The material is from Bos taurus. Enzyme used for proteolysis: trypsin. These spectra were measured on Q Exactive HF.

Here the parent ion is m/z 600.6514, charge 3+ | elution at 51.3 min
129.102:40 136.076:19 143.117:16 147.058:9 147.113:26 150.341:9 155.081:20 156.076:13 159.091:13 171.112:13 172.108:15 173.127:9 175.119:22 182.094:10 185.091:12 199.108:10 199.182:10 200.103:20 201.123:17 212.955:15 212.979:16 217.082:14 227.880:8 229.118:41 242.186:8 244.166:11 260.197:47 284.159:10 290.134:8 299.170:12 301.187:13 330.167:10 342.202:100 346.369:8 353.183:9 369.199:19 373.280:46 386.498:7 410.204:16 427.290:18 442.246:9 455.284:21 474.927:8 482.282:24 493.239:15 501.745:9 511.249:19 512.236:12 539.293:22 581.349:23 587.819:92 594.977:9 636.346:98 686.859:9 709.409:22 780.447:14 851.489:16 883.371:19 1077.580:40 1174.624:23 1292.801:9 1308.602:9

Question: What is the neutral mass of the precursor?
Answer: 1798.932 Da, found by subtracting 1.00728 from the m/z and multiplying the difference by 3.

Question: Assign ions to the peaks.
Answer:
636.346,y12++
587.819,y11++
229.118,internal LD
1077.580,y10
482.282,y4
1174.624,y11
581.349,y5
539.293,y10++
709.409,y6
175.119,y1
200.103,b2
369.199,y3
511.249,b5-H2O
201.123,internal LD-CO
851.489,y8
143.117,internal LG-CO
410.204,b4-H2O
172.108,a2
780.447,y7
217.082,internal DT
171.112,internal LG
512.236,b5-NH3
299.170,internal AQV
182.094,b2-H2O
330.167,internal LDT
199.108,internal TP
594.977,p-NH3+++

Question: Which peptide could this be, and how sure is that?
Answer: QALDTPPPEAAQVLGHR, 99%

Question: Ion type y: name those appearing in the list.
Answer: y1, y3, y4, y5, y6, y7, y8, y10, y11 and y12.

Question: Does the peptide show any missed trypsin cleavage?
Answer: There are none.

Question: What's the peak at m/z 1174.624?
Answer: m/z 1174.624, ion y11, the last 11 residues (PPEAAQVLGHR), charge 1+.

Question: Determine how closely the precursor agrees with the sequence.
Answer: Calc. m/z 600.6515, error -0.1 ppm.